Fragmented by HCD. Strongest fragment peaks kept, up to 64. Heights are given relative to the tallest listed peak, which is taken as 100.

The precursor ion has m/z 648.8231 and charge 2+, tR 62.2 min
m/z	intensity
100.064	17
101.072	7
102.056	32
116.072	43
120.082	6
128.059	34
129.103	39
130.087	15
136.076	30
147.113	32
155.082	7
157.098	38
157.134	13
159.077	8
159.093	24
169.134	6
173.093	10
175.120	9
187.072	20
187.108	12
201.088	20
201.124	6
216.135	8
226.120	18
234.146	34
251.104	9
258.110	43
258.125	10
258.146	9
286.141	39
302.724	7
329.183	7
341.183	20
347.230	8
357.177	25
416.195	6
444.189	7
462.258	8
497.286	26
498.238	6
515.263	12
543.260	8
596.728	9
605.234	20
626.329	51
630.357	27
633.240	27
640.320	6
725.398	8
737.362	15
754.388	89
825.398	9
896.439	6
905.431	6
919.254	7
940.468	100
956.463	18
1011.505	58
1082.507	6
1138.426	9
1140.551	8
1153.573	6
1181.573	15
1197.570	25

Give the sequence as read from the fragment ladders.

The neutral mass is 1295.632 Da for the 2+ precursor at m/z 648.8231.

y ladder (C-terminus first), start = water + proton (19.018):
y1 116.072: +97.054 = P
y2 187.108: +71.036 = A
y4 341.183: +154.075 = a gap that could be G + P
y5 497.286: +156.103 = R
y6 626.329: +129.043 = E
y7 754.388: +128.059 = Q
y8 940.468: +186.080 = W
y9 1011.505: +71.037 = A
y10 1140.551: +129.046 = E
y11 1197.570: +57.019 = G
MH+ minus the last y ion: 99.07 = V

b series read N-terminus first; origin at a proton (1.007):
b? 157.098: +156.091 = a gap that could be R, or G + V
b? 286.141: +129.043 = E
b? 357.177: +71.036 = A
b? 543.260: +186.083 = W
b? 956.463: +413.203 = residues left unassigned
b? 1181.573: +225.110 = a gap that could be P + Q
Going from the last b ion to the whole peptide (MH+ minus water): 97.06 = P

So far the sequence reads VGEAWQER<154.075>AP, with masses in place of the unread parts.

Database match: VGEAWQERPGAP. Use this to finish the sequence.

The gap of 154.075 is PG, calculated 154.074.
Its calculated mass is 1295.626 Da, and the precursor gives 1295.632.

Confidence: 0.99
Annotation: [(116.072, "y1"), (187.108, "y2"), (341.183, "y4"), (497.286, "y5"), (626.329, "y6"), (754.388, "y7"), (940.468, "y8"), (1011.505, "y9"), (1140.551, "y10"), (1197.570, "y11"), (157.098, "b2"), (286.141, "b3"), (357.177, "b4"), (543.260, "b5"), (956.463, "b8"), (1181.573, "b11"), (226.120, "y3-H2O"), (737.362, "y7-NH3"), (129.103, "a2"), (258.146, "a3"), (329.183, "a4"), (515.263, "a5"), (1153.573, "a11"), (155.082, "int PG"), (159.077, "int GE-CO"), (173.093, "int EA-CO"), (187.072, "int GE"), (201.088, "int EA"), (258.110, "int QE"), (258.125, "int AW"), (444.189, "int WQE"), (101.072, "immonium Q"), (102.056, "immonium E"), (159.093, "immonium W")]